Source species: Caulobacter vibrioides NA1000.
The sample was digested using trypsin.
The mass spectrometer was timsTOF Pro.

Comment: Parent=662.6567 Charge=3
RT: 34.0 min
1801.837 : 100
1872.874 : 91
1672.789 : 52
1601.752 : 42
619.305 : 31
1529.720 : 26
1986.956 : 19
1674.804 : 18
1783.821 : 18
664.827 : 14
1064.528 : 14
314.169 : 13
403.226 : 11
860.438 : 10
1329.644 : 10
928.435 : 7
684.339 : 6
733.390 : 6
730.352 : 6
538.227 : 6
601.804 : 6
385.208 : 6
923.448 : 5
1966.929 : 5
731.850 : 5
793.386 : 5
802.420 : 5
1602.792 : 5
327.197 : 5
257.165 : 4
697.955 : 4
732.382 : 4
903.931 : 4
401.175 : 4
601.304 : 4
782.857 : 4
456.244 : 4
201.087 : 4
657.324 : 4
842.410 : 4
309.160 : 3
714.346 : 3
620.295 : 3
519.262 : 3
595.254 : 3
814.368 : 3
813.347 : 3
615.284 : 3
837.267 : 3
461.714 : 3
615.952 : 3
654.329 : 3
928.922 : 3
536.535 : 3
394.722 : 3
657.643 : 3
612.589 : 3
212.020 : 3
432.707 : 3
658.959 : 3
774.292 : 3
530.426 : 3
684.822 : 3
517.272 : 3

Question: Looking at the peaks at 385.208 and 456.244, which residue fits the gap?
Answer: The peaks are 71.036 apart, matching alanine (A) with residue mass 71.037.

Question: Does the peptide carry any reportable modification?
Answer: Nope.

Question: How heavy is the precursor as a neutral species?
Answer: 1984.948 Da, i.e. (m/z − 1.00728) × 3.

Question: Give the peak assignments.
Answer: y3 = 403.23, y5 = 619.31, y6 = 732.38, y8 = 860.44, y10 = 1064.53, y11++ = 601.30, y13++ = 730.35, y15 = 1601.75, y16 = 1672.79, y17 = 1801.84, y18 = 1872.87, b3 = 314.17, b4 = 385.21, b5 = 456.24, b9++ = 461.71, b14++ = 684.34, y17-H2O = 1783.82, y18-NH3++ = 928.44, int. AE = 201.09, y11++ M+1 = 601.80

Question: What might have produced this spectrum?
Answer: IAEAAAEEHGFGALTDVER
P(correct): 0.99
Also possible: n/a

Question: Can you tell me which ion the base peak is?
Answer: Ion y17 is the peak at m/z 1801.837: the last 17 residues (EAAAEEHGFGALTDVER), charge 1+.

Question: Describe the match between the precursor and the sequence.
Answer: The expected m/z is 662.6570, making the error -0.4 ppm.

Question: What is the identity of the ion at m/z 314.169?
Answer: That peak, m/z 314.169, is b3: the first 3 residues (IAE), charge 1+.